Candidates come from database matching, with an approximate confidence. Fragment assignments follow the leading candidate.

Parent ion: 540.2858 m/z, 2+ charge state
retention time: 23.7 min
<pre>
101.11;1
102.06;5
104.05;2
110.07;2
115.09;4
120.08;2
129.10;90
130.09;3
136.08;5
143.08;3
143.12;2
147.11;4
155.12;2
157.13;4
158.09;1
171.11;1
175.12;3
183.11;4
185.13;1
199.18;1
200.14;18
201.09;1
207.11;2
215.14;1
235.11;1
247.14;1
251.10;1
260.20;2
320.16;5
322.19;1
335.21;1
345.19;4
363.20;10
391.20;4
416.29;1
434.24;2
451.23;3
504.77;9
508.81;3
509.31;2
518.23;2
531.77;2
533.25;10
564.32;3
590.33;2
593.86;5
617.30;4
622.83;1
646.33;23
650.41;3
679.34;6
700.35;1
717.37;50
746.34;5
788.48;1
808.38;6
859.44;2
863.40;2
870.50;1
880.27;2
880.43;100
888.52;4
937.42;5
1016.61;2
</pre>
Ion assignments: 101.11 is immonium K | 120.08 is immonium F | 136.08 is immonium Y | 157.13 is int. AI-CO | 158.09 is y1-NH3 | 175.12 is y1 | 183.11 is b2-NH3 | 185.13 is int. AI | 200.14 is b2 | 207.11 is int. YA-CO | 235.11 is int. YA | 335.21 is a3 | 345.19 is b3-H2O | 363.20 is b3 | 434.24 is b4 | 504.77 is y9(2+) | 531.77 is precursor-NH3(2+) | 533.25 is y5 | 646.33 is y6 | 700.35 is y7-NH3 | 717.37 is y7 | 863.40 is y8-NH3 | 880.43 is y8
Ranked matches:
#1 AKYAIN[Ammonia-loss]GFGR | 70%
#2 other | 30%
Neutral mass: 1078.557 Da

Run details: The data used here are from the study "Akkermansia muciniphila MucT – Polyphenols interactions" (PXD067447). The sample was taken from Akkermansia muciniphila ATCC BAA-835. The sample was digested using trypsin. The measurements used Orbitrap Exploris 480 as the mass spectrometer and HCD for fragmentation.